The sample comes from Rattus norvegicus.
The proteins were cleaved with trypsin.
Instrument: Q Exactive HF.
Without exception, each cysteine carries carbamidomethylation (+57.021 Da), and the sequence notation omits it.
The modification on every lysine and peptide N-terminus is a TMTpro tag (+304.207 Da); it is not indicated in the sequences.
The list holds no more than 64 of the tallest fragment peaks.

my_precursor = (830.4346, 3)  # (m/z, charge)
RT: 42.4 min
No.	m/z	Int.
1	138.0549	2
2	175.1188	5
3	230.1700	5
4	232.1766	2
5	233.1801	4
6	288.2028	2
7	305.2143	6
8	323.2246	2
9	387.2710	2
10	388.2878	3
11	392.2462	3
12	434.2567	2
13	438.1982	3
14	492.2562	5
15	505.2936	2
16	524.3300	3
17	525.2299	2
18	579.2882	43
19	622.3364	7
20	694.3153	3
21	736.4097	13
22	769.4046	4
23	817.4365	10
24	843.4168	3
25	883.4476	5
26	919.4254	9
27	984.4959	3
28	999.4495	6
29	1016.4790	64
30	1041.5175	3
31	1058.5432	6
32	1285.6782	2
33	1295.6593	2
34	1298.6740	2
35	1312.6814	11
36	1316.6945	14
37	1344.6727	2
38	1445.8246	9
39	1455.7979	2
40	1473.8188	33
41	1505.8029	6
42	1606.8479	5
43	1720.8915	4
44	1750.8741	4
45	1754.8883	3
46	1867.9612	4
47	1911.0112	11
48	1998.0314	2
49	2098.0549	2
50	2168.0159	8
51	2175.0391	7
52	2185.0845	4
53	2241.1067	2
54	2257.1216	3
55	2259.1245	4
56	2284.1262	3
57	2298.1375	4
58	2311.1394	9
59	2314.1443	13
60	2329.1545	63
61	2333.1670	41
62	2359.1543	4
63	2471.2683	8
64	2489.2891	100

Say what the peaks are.
175.1188 -> y1, 492.2562 -> y4, 579.2882 -> y5, 694.3153 -> y6, 919.4254 -> y8, 1016.4790 -> y9, 1505.8029 -> y11, 1606.8479 -> y12, 1720.8915 -> y13, 1867.9612 -> y14, 2098.0549 -> y16, 392.2462 -> b1, 622.3364 -> b3, 769.4046 -> b4, 883.4476 -> b5, 984.4959 -> b6, 1041.5175 -> b7, 1473.8188 -> b8, 1911.0112 -> b12, 1998.0314 -> b13, 999.4495 -> y9-NH3, 1455.7979 -> b8-H2O, 2298.1375 -> b16-NH3, 1445.8246 -> a8, 2489.2891 -> precursor, 438.1982 -> internal PPQD, 525.2299 -> internal PPQDS, 305.2143 -> tag ion

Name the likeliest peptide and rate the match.
1. STEFNTGKPPQDSPYGR | 0.99

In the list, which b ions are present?
b1, b3, b4, b5, b6, b7, b8, b12 and b13.